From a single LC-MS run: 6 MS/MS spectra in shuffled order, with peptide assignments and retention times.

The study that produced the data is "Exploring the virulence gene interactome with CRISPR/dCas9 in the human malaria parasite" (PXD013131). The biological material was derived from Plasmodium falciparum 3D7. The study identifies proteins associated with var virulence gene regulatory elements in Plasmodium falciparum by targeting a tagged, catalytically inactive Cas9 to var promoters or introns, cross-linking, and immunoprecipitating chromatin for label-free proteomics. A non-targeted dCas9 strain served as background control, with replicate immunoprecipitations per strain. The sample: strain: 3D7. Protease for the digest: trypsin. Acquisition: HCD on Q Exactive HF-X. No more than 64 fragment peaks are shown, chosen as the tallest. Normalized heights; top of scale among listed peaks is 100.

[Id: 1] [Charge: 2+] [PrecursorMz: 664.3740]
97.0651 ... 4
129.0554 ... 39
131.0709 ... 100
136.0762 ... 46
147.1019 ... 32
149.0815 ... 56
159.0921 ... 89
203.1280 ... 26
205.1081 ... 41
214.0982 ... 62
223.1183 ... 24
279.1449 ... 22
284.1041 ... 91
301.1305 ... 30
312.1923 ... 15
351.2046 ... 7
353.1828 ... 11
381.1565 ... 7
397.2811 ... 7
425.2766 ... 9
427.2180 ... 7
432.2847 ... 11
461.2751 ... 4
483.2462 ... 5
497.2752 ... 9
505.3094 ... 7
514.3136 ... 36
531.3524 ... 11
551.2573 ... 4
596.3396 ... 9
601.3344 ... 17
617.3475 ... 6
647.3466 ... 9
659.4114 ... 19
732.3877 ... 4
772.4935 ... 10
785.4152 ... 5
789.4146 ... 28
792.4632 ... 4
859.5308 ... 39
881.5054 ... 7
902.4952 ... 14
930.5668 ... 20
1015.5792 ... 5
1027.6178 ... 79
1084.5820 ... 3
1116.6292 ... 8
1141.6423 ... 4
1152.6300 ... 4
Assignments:
mz,ion
432.2847,y4
531.3524,y5
659.4114,y6
772.4935,y7
859.5308,y8
930.5668,y9
1027.6178,y10
514.3136,y10++
301.1305,b2
505.3094,y10-H2O++
284.1041,b2-NH3
381.1565,b3-NH3
497.2752,int. PASIQ
596.3396,int. PASIQV
159.0921,immonium W
Top hit: WNPASIQVTLAK (99%)
Elution time: 63.7 minutes

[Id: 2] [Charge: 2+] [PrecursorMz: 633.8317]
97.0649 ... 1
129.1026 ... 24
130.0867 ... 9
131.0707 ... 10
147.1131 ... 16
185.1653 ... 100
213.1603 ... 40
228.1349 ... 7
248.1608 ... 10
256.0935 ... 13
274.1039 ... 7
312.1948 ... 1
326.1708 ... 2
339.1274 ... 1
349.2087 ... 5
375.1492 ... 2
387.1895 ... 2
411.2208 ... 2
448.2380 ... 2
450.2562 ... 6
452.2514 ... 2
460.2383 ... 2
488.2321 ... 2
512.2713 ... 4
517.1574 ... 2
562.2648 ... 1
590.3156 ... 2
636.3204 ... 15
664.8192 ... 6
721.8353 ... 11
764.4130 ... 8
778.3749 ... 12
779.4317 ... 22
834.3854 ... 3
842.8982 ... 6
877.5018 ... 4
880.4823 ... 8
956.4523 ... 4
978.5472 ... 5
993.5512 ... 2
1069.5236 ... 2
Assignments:
mz,ion
147.1131,y1
248.1608,y2
880.4823,y7
993.5512,y8
274.1039,b3
387.1895,b4
778.3749,b7
129.1026,y1-H2O
130.0867,y1-NH3
256.0935,b3-H2O
Top hit: GTDLIDYQITK (98%)
Elution time: 41.8 minutes

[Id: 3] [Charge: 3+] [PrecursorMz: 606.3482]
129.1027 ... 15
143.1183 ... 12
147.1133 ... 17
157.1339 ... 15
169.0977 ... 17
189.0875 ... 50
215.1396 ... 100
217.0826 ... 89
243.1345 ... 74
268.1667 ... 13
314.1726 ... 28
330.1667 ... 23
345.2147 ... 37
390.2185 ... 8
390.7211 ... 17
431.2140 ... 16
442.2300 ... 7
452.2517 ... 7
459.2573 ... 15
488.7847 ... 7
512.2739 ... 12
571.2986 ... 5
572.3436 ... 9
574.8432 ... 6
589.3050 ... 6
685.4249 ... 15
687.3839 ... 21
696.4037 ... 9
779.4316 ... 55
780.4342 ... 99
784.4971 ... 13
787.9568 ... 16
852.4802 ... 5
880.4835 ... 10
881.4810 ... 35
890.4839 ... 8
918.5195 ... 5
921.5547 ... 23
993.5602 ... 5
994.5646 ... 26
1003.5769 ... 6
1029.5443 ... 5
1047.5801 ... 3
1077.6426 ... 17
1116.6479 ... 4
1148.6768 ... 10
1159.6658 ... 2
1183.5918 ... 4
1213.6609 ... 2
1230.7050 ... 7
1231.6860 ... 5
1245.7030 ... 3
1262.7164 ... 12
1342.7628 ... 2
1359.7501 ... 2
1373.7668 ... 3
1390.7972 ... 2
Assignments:
mz,ion
147.1133,y1
345.2147,y3
459.2573,y4
572.3436,y5
685.4249,y6
784.4971,y7
921.5547,y8
1077.6426,y10
1148.6768,y11
574.8432,y11++
1262.7164,y12
1390.7972,y13
787.9568,y15++
852.4802,y16++
243.1345,b2
314.1726,b3
1245.7030,b12
129.1027,y1-H2O
442.2300,y4-NH3
1373.7668,y13-NH3
687.3839,y13-NH3++
779.4316,y15-NH3++
215.1396,a2
Top hit: IEALQNAGVHVILNPTK (99%)
Elution time: 55.7 minutes

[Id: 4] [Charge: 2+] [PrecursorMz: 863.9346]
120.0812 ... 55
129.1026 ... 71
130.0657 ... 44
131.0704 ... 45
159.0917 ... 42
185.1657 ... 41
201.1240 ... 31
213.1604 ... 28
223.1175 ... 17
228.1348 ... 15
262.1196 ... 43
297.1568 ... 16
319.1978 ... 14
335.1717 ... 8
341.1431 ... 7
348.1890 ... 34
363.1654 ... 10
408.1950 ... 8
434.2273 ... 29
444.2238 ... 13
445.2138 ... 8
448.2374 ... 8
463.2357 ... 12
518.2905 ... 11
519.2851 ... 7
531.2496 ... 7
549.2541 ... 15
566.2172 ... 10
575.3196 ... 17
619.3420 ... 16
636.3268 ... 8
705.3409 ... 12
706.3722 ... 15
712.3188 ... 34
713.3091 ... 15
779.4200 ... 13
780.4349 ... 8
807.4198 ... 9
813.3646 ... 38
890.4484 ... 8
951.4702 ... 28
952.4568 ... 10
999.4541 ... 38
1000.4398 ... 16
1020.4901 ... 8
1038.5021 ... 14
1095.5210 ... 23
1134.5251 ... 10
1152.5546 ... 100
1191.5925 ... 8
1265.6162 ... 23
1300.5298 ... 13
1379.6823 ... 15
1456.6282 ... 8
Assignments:
mz,ion
518.2905,y6
619.3420,y7
706.3722,y8
807.4198,y9
951.4702,y11
1038.5021,y12
1095.5210,y13
1152.5546,y14
1265.6162,y15
201.1240,b2
348.1890,b3
575.3196,b5
1379.6823,b15
129.1026,y1-H2O
1020.4901,y12-H2O
1134.5251,y14-H2O
444.2238,b4-H2O
445.2138,b4-NH3
228.1348,int. LGG
120.0812,immonium F
Top hit: SIFNLGGSSGTSTGLSGGK (99%)
Elution time: 59.5 minutes

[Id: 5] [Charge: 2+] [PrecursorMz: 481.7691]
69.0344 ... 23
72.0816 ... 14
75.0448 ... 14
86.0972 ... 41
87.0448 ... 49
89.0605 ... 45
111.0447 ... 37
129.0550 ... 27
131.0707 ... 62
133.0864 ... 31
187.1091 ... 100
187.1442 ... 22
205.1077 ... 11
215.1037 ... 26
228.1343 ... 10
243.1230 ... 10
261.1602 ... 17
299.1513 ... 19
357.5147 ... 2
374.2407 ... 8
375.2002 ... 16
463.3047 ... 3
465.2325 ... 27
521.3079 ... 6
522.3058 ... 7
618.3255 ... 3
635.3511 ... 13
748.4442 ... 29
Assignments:
mz,ion
261.1602,y2
374.2407,y3
521.3079,y4
635.3511,y5
748.4442,y6
215.1037,b2
618.3255,y5-NH3
187.1091,a2
72.0816,immonium V
86.0972,immonium L/I
Top hit: DVLNFLNK (99%)
Elution time: 68.9 minutes

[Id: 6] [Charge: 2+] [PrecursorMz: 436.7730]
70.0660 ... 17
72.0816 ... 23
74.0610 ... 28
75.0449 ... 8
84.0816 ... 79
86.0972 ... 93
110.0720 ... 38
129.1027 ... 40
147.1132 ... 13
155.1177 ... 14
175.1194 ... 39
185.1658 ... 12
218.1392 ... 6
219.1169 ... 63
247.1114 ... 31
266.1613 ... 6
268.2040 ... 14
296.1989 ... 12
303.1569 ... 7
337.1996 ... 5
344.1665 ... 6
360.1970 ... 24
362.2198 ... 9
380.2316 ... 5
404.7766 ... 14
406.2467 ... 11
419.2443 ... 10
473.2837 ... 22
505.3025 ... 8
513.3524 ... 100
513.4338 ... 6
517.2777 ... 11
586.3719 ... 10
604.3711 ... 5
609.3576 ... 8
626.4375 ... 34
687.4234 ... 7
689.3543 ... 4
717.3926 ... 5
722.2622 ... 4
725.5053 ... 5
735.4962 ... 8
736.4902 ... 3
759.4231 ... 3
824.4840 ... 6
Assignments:
mz,ion
175.1194,y1
513.3524,y4
626.4375,y5
725.5053,y6
247.1114,b2
360.1970,b3
296.1989,b3-CH4SO
219.1169,a2
404.7766,parent-CH4SO++
70.0660,immonium P
72.0816,immonium V
84.0816,immonium K-NH3
86.0972,immonium L/I
Top hit: M(ox)VIPLKR (98%)
Elution time: 27.4 minutes